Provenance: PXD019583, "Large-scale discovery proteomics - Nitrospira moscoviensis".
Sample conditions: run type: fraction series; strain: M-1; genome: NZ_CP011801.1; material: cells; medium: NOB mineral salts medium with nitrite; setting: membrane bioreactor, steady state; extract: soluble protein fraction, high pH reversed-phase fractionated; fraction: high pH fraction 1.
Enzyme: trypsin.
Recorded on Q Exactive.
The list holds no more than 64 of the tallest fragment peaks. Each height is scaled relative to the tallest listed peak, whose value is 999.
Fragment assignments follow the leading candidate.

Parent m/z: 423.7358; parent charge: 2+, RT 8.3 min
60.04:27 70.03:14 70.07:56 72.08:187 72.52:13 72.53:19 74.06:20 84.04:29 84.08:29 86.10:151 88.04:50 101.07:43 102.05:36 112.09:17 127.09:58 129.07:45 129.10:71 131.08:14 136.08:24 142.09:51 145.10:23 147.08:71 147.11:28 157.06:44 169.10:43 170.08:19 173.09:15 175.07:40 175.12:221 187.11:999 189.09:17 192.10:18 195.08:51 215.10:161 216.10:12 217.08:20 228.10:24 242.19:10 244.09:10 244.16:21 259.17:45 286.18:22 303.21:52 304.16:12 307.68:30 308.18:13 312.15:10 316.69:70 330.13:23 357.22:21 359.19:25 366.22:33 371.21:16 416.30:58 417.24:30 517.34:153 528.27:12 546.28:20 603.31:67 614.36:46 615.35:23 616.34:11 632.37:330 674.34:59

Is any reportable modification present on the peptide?
No modification to report.

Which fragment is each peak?
72.08 is imm(V), 74.06 is imm(T), 84.08 is imm(K-17), 86.10 is imm(L/I), 88.04 is a1, 112.09 is imm(R-17), 175.12 is y1, 187.11 is a2, 189.09 is internal DT-28, 215.10 is b2, 217.08 is internal DT, 242.19 is internal LK, 259.17 is y4^2, 286.18 is y2-17, 303.21 is y2, 307.68 is y5-18^2, 308.18 is y5-17^2, 316.69 is y5^2, 330.13 is b3, 357.22 is y6-18^2, 366.22 is y6^2, 416.30 is y3, 517.34 is y4, 614.36 is y5-18, 615.35 is y5-17, 632.37 is y5

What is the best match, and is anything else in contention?
DVDTLKR
Conf.: near certain
Probably co-isolated: SSAGELER/2 at m/z 424.71, with 175.07 is b2, 304.16 is y2, 417.24 is y3, 546.28 is y4, 603.31 is y5, 674.34 is y6